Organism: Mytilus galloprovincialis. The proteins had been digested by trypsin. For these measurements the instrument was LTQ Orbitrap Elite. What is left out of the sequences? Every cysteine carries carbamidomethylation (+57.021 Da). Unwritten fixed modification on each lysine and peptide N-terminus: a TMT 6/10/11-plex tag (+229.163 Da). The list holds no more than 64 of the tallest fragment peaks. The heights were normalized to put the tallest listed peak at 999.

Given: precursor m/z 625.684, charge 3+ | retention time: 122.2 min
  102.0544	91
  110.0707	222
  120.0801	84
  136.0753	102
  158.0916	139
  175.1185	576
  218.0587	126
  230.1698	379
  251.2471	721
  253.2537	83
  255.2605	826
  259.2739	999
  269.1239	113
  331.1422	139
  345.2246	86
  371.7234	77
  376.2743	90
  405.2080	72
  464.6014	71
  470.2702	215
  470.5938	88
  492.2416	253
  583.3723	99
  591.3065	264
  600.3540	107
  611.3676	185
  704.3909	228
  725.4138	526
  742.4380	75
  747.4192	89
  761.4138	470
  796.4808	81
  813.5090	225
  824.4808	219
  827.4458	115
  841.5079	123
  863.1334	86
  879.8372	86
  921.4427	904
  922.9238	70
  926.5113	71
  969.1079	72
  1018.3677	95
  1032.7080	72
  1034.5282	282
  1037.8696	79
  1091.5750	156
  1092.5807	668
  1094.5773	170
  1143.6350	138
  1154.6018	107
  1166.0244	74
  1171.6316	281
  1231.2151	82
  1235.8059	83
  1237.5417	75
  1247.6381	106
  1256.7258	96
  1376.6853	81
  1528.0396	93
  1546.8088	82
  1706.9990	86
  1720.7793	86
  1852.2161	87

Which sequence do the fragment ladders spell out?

The neutral mass of the precursor (m/z 625.684, 3+) is 1874.030 Da.

y series from the C-terminal end, starting value H2O + H+ (19.018):
y1 175.1185: +156.1007 = R
y3 405.2080: +230.0895 = a mass that would fit E + T, or M + V
y4 492.2416: +87.0336 = S
y5 591.3065: +99.0649 = V
y6 704.3909: +113.0844 = L/I
y7 761.4138: +57.0229 = G
y8 921.4427: +160.0289 = C(+57.02)
y9 1034.5282: +113.0855 = L/I
y11 1247.6381: +213.1099 = a mass that would fit G + R, or N + V
y12 1376.6853: +129.0472 = E
Gap from the last y ion to MH+: 498.35 = a mass that would fit L/I + R, after taking off the terminal +229.16

b series, N-terminal end first, starting from the mass of a proton (1.007):
b ion 742.4380: +741.4307 = a gap, not read here
b ion 841.5079: +99.0699 = V
b ion 1171.6316: +330.1237 = a gap, not read here

Between the cleavages of b 742.4380 and y 1247.6381, by the precursor mass: 114.03 = N

Reading, N- to C-terminus: <gap 498.35>ENVLCGLVS<gap 230.0895>R (unresolved stretches are given as masses). Any L could be I.

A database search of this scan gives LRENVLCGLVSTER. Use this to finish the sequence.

The gap of 498.35 is [+229.1629]-LR, calculated 498.348.
The gap of 230.0895 is TE, calculated 230.090.
Peptide mass: 1874.025 Da (calculated).

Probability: 99%
Explained peaks: 102.05 = imm(E); 158.09 = y1-NH3; 175.12 = y1; 230.17 = tag ion; 331.14 = internal LCG; 371.72 = b4(2+); 405.21 = y3; 492.24 = y4; 591.31 = y5; 611.37 = b3-NH3; 704.39 = y6; 725.41 = b4-NH3; 742.44 = b4; 761.41 = y7; 813.51 = a5; 824.48 = b5-NH3; 841.51 = b5; 921.44 = y8; 1034.53 = y9; 1171.63 = b8; 1247.64 = y11; 1376.69 = y12